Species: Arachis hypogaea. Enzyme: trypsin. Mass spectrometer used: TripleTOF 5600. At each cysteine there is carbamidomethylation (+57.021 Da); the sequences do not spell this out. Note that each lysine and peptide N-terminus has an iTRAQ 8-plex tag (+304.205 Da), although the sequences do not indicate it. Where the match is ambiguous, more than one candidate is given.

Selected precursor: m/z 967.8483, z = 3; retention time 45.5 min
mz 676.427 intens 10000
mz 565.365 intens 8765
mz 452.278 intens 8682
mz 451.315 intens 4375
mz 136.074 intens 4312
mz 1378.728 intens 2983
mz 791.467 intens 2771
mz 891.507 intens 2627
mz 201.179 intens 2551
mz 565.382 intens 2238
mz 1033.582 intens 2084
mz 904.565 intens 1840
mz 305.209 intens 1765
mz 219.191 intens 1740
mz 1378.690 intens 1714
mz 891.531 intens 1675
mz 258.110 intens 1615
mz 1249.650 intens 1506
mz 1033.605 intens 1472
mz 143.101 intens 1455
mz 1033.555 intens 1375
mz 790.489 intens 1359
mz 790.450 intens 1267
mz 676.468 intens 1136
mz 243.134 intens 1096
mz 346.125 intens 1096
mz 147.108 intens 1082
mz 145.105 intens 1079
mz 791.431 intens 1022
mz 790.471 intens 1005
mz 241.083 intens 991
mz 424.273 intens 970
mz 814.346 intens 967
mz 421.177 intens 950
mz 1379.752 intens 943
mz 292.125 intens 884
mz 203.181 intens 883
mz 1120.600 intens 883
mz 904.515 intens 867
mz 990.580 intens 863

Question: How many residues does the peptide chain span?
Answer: Length: 19 residues.

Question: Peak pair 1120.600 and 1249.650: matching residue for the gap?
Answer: The separation is 129.050, consistent with glutamate (E) at residue mass 129.043.

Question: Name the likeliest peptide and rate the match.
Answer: FLPELESEEYQELVTNPQK
Assignment confidence: 99%

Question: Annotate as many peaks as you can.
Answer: 136.074 (imm Y), 243.134 (int. EL), 305.209 (cleaved tag), 346.125 (int. ESE), 451.315 (y1), 452.278 (b1), 565.365 (b2), 676.427 (y3), 790.471 (y4), 791.467 (b4), 891.531 (y5), 990.580 (y6), 1033.582 (b6), 1120.600 (b7), 1249.650 (b8), 1378.690 (b9)

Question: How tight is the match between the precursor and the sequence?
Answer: That is an error of -1.3 ppm, since the calculated m/z is 967.8496.

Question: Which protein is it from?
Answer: Lipoxygenase (Ahy_A09g045487, A0A445BMH5), residues 743 to 761; number of other genes with the same peptide: 3.

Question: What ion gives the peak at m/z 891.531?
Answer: Ion: y5. m/z: 891.531. Corresponds to the last 5 residues (TNPQK), charge 1+.

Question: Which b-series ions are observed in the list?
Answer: b1, b2, b4, b6, b7, b8 and b9.